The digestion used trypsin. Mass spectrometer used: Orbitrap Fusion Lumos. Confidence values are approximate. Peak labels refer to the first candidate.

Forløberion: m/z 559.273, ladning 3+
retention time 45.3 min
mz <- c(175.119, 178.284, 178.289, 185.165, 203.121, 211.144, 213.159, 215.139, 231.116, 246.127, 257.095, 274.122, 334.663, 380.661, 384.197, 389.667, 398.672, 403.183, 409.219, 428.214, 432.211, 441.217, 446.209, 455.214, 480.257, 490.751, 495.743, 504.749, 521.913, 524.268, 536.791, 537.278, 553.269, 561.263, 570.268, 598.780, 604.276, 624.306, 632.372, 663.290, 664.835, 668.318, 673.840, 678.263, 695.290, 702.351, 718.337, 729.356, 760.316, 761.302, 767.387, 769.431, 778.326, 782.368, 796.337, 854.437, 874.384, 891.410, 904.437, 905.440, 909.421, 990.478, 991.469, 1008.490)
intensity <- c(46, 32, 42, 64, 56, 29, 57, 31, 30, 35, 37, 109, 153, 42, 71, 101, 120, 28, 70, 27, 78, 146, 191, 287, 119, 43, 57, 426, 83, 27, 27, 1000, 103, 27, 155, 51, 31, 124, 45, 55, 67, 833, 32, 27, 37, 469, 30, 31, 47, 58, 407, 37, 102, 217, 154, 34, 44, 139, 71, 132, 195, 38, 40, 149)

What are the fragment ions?
175.12 = y1 +R, 409.22 = y3 +SF, 480.26 = y4 +A, 537.28 = y5 +G, 668.32 = y6 +M, 334.66 = y6++, 767.39 = y7 +V, 384.20 = y7++, 403.18 = b3 +QHH, 695.29 = b5 +YE, 796.34 = b6 +T, 398.67 = b6++, 909.42 = b7 +I, 455.21 = b7++, 1008.49 = b8 +V, 504.75 = b8++, 570.27 = b9++ +M, 598.78 = b10++ +G, 678.26 = b5-NH3, 778.33 = b6-H2O, 389.67 = b6-H2O++, 891.41 = b7-H2O, 446.21 = b7-H2O++, 990.48 = b8-H2O, 991.47 = b8-NH3, 495.74 = b8-H2O++, 561.26 = b9-H2O++, 553.27 = prec-H2O+++, 185.17 = int IV-CO, 203.12 = int VM-CO, 213.16 = int IV, 215.14 = int TI, 231.12 = int VM

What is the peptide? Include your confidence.
QHHYETIVMGASFR
Assignment confidence: 0.99
Alternatives: none found

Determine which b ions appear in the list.
b3, b5, b6, b7, b8, b9 and b10.

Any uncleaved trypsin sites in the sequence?
It has none.

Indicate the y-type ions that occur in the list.
y1, y3, y4, y5, y6 and y7.